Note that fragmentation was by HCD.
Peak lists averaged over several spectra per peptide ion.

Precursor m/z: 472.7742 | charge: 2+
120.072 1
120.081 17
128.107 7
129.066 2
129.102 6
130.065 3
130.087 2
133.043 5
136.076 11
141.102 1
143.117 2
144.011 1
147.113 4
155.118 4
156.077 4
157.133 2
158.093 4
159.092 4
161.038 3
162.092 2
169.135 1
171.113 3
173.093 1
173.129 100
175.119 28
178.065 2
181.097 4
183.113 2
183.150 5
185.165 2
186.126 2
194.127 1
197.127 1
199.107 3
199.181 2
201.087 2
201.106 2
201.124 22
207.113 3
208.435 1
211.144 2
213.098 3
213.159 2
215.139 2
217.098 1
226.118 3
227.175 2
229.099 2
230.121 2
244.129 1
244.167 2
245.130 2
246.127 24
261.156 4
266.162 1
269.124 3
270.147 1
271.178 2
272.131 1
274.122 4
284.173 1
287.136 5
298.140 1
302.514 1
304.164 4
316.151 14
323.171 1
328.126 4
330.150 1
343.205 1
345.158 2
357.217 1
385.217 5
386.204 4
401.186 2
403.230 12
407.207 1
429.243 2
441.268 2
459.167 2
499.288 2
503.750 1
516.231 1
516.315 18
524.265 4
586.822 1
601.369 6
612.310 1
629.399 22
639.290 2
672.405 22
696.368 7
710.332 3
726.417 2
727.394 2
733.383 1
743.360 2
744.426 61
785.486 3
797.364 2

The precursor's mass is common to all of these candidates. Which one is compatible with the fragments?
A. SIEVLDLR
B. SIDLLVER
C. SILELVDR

Answer: B

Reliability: high
Marked peaks: 158.093 [y1-NH3], 173.129 [a2], 175.119 [y1], 183.113 [b2-H2O], 185.165 [internal LV-CO], 199.181 [internal LL-CO], 201.124 [b2], 213.159 [internal LV], 227.175 [internal LL], 287.136 [y2-NH3], 298.140 [b3-H2O], 304.164 [y2], 316.151 [b3], 385.217 [y3-H2O], 386.204 [y3-NH3], 403.230 [y3], 441.268 [internal DLLV], 499.288 [y4-NH3], 516.315 [y4], 629.399 [y5], 726.417 [y6-H2O], 727.394 [y6-NH3], 744.426 [y6]